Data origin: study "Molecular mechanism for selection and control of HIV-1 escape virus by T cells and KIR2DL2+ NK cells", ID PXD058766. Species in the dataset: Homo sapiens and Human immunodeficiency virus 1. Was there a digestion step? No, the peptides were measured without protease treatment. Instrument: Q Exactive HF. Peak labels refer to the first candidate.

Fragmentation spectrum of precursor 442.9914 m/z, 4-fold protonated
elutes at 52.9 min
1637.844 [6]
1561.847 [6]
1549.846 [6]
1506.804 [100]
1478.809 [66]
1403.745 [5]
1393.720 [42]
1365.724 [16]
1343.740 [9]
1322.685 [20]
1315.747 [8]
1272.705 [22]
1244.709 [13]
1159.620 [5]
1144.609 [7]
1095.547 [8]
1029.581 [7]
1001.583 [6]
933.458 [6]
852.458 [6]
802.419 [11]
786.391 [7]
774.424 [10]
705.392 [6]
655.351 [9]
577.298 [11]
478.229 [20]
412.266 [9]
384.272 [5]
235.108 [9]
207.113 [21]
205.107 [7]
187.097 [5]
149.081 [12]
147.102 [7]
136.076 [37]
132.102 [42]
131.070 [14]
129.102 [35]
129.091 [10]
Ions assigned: y1 132.102; b2 235.108; b4 478.229; b5 577.298; b6 705.392; b7 852.458; b10 1095.547; b12 1322.685; b13 1393.720; b14 1506.804; b15 1637.844; a2 207.113; a13 1365.724; a14 1478.809; internal ARAL 412.266; immonium Y 136.076
Sequence: YAKDVKFGADARALML [firm, 99%]
Mods: none
Mass error: +1.3 ppm
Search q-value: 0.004
Neutral mass: 1767.936 Da